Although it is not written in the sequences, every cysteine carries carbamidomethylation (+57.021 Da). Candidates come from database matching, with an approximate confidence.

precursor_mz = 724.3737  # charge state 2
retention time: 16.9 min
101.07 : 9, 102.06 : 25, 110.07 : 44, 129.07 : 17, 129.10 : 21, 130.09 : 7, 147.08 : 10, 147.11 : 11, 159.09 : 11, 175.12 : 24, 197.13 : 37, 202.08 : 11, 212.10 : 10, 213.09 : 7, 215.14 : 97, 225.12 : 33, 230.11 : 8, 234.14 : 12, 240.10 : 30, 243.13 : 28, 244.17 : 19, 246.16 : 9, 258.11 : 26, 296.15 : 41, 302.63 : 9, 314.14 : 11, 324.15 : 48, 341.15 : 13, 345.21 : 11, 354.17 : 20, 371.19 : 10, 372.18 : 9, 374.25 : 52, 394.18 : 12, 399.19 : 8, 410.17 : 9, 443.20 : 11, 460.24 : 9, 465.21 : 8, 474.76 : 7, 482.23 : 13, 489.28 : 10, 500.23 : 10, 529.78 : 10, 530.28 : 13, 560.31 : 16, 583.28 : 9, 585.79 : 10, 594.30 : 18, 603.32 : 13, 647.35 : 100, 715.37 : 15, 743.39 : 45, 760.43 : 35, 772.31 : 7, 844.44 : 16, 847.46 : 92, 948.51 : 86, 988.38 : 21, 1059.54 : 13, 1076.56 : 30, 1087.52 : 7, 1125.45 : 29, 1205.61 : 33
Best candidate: EIEQTSISADKAR [0.99]
Mods: none | Precursor mass error: +1.0 ppm | Explained intensity: 62% | Cleavages seen: 11 of 12 | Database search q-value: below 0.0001 | Protein: Dynactin subunit (EmuJ_000871600, A0A068YCT6) | Position in protein: 46-58 | Neutral mass: 1446.733 Da | Order taken from the database: E1-I2
Assignments:
| m/z | ion |
|---|---|
| 647.35 | y6 |
| 215.14 | a2 |
| 847.46 | y8 |
| 948.51 | y9 |
| 374.25 | y3 |
| 760.43 | y7 |
| 225.12 | b2-H2O |
| 1205.61 | y11 |
| 1076.56 | y10 |
| 240.10 | EQ-H2O internal |
| 243.13 | b2 |
| 258.11 | EQ internal |
| 102.06 | a1 |
| 175.12 | y1 |
| 354.17 | b3-H2O |
| 594.30 | y11-H2O 2+ |
| 560.31 | y5 |
| 715.37 | precursor-H2O 2+ |
| 1059.54 | y10-NH3 |
| 530.28 | y10-NH3 2+ |
| 482.23 | b4-H2O |
| 500.23 | b4 |
| 371.19 | IEQ internal |
| 212.10 | QT-H2O internal |
| 489.28 | y4 |
| 529.78 | y10-H2O 2+ |
| 372.18 | b3 |
| 246.16 | y2 |
| 101.07 | immonium Q |
| 230.11 | QT internal |
| 474.76 | y9 2+ |
Another precursor seems to contribute: HWHSECFACSK, charge 2, m/z 724.80; its peaks: y1 147.11, y2 234.14, b2 324.15, y3 394.18, y4 465.21, y6 772.31, y8 988.38, y9 1125.45

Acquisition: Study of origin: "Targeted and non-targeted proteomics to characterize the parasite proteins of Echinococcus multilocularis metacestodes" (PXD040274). The sample under study is from Echinococcus multilocularis. Conditions of this sample: material: metacestode vesicle tissue; method: nanoLC C18, Q Exactive, data-dependent label-free. Protease: trypsin. Fragmentation used: HCD.